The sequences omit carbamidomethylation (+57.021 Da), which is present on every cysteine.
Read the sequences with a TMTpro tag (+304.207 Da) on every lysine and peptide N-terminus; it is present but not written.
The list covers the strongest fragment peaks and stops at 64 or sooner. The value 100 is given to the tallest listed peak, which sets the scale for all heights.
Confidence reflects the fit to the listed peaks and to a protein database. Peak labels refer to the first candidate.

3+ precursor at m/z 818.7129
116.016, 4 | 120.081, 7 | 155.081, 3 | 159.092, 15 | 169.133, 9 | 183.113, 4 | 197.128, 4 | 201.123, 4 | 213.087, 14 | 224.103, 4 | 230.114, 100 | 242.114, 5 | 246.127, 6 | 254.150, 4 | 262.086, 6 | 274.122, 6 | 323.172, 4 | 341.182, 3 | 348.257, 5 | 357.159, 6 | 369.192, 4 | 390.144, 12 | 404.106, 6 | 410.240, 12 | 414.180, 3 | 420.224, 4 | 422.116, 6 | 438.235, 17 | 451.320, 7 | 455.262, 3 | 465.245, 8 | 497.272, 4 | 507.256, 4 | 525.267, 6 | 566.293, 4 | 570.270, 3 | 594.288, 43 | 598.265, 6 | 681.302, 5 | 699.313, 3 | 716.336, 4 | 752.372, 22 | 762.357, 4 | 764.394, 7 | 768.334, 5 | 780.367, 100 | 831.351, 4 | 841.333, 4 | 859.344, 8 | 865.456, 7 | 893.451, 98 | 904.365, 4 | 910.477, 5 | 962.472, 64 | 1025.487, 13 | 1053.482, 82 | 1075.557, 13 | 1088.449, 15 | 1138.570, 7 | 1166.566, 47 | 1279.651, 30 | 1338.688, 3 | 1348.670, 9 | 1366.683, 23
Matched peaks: 155.081 internal GP, 159.092 Imm-W, 169.133 internal PV-CO, 183.113 internal LS-H2O, 197.128 internal PV, 201.123 internal LS, 213.087 y2-NH3, 224.103 internal PSG-H2O, 230.114 y2, 242.114 internal PSG, 246.127 internal LC-CO, 254.150 internal GPV, 262.086 internal CT, 274.122 internal LC, 341.182 internal SGPV, 357.159 internal PVC, 390.144 y3, 404.106 internal CTC-H2O, 414.180 internal GPVC, 422.116 internal CTC, 438.235 internal PSGPV, 465.245 b1, 566.293 a2, 594.288 b2, 598.265 internal PSGPVC, 752.372 a3, 762.357 b3-H2O, 780.367 b3, 865.456 a4, 893.451 b4, 904.365 y8, 1025.487 a5, 1053.482 b5, 1088.449 y10, 1138.570 a6, 1166.566 b6, 1279.651 b7, 1338.688 a8, 1348.670 b8-H2O, 1366.683 b8
Proposed sequence: CEWLCLLSPSGPVCTCPN
Confidence: 99%
Elemental formula: C98[13C]7H165N25[15N]2O32S4; Calculated monoisotopic mass: 2453.1172 Da; Error: -0.1 ppm; Matched intensity: 80%; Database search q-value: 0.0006; Species: Rattus norvegicus

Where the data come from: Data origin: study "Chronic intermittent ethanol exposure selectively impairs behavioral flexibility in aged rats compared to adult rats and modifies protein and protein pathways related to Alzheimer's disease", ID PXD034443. Sample organism: Rattus norvegicus. Experimental condition: material: hippocampus; time: aged (70 weeks old at start); tmt mix: ethanol gavage and water gavage rats; fraction: 13. Protease for the digest: trypsin. The peptides were measured on Q Exactive HF.